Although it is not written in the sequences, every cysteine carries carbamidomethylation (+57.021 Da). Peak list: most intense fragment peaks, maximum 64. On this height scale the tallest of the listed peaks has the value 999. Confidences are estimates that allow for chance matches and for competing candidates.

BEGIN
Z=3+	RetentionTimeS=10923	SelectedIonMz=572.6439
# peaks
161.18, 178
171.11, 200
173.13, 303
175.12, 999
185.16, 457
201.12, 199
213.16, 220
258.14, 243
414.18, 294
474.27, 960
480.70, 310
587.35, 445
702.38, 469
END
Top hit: VLPGMQAAFVDIGLER
Reliability: 0.90
Modifications: none
Calculated mass: 1714.9076 Da
Share of listed intensity explained: 77%
Cleavages seen: 5 of 15
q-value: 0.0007
Protein match: Ribonuclease G (cafA, Q9HVU4)
Protein positions: 49-64
Precursor neutral mass: 1714.910 Da
Identified fragments: y1 (175.12); y4 (474.27); y5 (587.35); y6 (702.38); b2 (213.16); a2 (185.16); internal IG (171.11); internal PGMQ (414.18)

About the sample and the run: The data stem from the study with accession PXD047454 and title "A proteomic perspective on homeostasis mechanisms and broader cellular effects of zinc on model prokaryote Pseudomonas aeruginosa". This one is from Pseudomonas aeruginosa PAO1. The sample: material: cells; medium: M9 minimal medium; time: 16 h (mid-log phase). Digested with trypsin. MS used: Q Exactive.